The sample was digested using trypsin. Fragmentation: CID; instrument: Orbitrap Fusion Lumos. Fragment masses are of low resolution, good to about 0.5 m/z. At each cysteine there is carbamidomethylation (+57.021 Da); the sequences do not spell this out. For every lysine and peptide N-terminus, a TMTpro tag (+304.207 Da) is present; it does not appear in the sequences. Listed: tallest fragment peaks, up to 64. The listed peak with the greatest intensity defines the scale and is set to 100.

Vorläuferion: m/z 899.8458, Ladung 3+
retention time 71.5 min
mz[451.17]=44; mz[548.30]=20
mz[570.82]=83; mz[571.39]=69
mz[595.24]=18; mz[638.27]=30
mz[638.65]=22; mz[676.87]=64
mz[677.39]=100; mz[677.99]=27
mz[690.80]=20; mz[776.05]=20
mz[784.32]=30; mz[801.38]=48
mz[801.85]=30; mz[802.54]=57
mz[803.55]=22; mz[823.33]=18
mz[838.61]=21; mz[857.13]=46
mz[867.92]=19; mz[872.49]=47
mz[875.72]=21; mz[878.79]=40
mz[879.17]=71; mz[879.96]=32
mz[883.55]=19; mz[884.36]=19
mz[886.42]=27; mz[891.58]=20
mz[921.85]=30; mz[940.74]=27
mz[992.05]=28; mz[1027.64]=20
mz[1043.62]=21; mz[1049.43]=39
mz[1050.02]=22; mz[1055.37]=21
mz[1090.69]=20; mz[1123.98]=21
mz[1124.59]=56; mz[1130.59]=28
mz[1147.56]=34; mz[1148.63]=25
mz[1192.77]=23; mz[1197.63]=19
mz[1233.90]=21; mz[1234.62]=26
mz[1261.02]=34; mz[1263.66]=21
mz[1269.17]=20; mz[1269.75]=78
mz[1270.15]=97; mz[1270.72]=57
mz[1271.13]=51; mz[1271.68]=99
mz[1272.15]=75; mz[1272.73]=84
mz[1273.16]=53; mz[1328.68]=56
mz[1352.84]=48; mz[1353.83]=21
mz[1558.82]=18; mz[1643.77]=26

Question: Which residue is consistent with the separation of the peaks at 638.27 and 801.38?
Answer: The interval measures 163.11 and matches tyrosine (Y), residue mass 163.06.

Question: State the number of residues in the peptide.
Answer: Its length is 16 residues.

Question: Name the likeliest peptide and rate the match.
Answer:
  FSVYVTESQPDLSGKK: 99%

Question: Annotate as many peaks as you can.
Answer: 451.17 y1; 570.82 y5++; 638.27 b3; 676.87 y7++; 784.32 y9++; 801.38 b4; 879.17 b13++; 883.55 y2; 940.74 y3; 1027.64 y4; 1124.59 b15++; 1130.59 b7; 1352.84 y7; 1353.83 y7 iso1

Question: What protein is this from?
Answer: Translation initiation factor eIF2B subunit alpha (EIF2B1, Q14232), residues 148 to 163.